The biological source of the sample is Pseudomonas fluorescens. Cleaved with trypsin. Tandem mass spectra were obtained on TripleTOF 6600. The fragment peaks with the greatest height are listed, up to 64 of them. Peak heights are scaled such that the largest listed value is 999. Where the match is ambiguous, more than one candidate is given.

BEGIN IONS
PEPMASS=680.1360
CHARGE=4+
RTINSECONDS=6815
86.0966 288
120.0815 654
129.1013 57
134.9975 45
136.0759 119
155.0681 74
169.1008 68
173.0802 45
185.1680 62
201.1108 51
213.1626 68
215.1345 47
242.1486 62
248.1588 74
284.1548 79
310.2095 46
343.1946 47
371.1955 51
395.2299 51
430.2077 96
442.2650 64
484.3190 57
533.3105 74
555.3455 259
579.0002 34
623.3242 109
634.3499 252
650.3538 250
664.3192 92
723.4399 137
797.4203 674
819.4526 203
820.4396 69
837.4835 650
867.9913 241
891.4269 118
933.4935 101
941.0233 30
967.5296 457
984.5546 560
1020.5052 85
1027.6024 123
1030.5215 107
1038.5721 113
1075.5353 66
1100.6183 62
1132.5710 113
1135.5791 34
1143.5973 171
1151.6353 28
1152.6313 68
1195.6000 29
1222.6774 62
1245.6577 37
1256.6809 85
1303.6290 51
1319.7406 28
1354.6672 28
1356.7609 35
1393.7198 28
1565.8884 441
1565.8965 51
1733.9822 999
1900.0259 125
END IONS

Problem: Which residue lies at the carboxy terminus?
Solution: Lysine (K).

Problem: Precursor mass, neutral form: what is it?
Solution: In daltons, 2716.515, from (m/z − 1.00728) × 4.

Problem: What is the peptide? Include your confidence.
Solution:
1) VLTQLPANFPAPIVLIQHMPAAFTK	90%
2) VLTQLPANFPAPLVLIQHMPAAFTK	5%
I/L variants: identical fragment masses.

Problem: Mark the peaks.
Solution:
1733.9822 → y16
120.0815 → F immonium
837.4835 → b8
984.5546 → b9
967.5296 → b9-NH3
1565.8884 → y14
86.0966 → L/I immonium
555.3455 → b5
634.3499 → y6
1143.5973 → y10
723.4399 → b7
1030.5215 → y9
430.2077 → internal PANF
1256.6809 → y11
248.1588 → y2
213.1626 → b2
1152.6313 → b11
442.2650 → b4
185.1680 → a2
242.1486 → internal QL
129.1013 → y1-H2O
395.2299 → y3
343.1946 → internal LTQ
941.0233 → y17²⁺

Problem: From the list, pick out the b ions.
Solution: b2, b4, b5, b7, b8, b9 and b11.

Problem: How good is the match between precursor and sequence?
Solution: +0.4 ppm, based on a calculated m/z of 680.1357.

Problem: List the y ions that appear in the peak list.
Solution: y2, y3, y6, y9, y10, y11, y14, y16 and y17.

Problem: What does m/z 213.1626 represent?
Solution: m/z 213.1626 is identified as b2, representing the first 2 residues (VL), charge 1+.